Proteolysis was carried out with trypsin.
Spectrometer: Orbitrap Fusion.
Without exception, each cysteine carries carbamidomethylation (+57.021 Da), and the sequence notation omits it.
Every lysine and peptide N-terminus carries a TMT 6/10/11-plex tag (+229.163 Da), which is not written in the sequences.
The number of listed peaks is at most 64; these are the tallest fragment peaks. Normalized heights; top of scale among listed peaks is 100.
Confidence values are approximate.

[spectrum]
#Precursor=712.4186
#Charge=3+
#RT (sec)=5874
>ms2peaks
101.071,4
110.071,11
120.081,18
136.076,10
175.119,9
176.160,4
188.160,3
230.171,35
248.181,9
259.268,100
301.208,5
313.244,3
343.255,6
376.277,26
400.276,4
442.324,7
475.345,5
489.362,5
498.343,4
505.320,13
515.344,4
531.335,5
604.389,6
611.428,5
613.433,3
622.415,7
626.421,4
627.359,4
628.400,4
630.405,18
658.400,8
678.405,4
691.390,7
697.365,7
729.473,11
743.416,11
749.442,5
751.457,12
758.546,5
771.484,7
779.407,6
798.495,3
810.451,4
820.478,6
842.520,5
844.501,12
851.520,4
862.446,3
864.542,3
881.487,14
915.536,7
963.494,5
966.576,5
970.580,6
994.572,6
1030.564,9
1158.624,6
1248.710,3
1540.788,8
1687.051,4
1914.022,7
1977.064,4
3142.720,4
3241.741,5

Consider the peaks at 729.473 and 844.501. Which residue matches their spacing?
Difference 115.028, in line with aspartate (D) (residue mass 115.027).

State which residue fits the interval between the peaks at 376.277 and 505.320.
The difference is 129.043, which corresponds to glutamate (E), residue mass 129.043.

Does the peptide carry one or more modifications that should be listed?
Negative.

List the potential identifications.
* LSTVVDADQLLFVEK (prob. 99%)

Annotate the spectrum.
230.17 intact tag
376.28 y1
630.41 b4
120.08 imm(F)
505.32 y2
844.50 b6
751.46 y4
729.47 b5
1030.56 b8
915.54 b7
604.39 y3
1158.62 b9
343.26 b1
531.34 b3
101.07 imm(Q)
864.54 y5

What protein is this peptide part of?
Multidrug resistance ABC transporter ATP-binding/permease protein BmrA (bmrA, O06967), residues 537 to 551.